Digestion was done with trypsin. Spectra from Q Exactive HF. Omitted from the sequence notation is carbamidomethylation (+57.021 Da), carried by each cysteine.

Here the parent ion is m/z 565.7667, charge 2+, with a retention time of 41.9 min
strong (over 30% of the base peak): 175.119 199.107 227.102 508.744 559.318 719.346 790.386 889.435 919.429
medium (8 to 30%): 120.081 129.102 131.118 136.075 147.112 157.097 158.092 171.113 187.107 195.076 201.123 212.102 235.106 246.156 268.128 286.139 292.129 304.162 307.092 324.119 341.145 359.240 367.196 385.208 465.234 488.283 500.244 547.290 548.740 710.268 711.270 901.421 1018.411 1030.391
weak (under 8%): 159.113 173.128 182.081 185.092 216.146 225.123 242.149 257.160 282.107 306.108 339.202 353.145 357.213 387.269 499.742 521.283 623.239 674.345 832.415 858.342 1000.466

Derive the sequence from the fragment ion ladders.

Precursor neutral mass is 1129.519 Da (m/z 565.7667, charge state 2+).

y fragments, read from the C-terminus, starting with one water and one proton (19.018):
y1 175.119: +156.101 = R
y2 246.156: +71.037 = A
y3 359.240: +113.084 = L/I
y4 488.283: +129.043 = E
y5 559.318: +71.035 = A
y6 719.346: +160.028 = C(+57.02)
y7 790.386: +71.040 = A
y8 919.429: +129.043 = E
Remaining mass between the last y ion and MH+: 211.10 = a gap, perhaps N + P

b ladder, read from the N-terminal end, beginning with a proton (1.007):
b2 212.102: +211.095 = a gap, perhaps N + P
b3 341.145: +129.043 = E

Sequence with mass gaps: [211.095]EACAELAR. I and L are not distinguished.

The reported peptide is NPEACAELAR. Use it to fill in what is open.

NP weighs 211.096, for the gap of 211.095.
The peptide's calculated mass is 1129.519 Da.

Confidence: high, 99%
Fragment ions: y1-NH3+ 158.092, y1+ 175.119, b2-NH3+ 195.076, int. PE-CO 199.107, b2+ 212.102, int. PE 227.102, y2+ 246.156, b3-NH3+ 324.119, b3+ 341.145, y3+ 359.240, int. AELA 385.208, y4+ 488.283, y9-H2O++ 499.742, y9++ 508.744, y5+ 559.318, y6+ 719.346, y7+ 790.386, y8-H2O+ 901.421, y8+ 919.429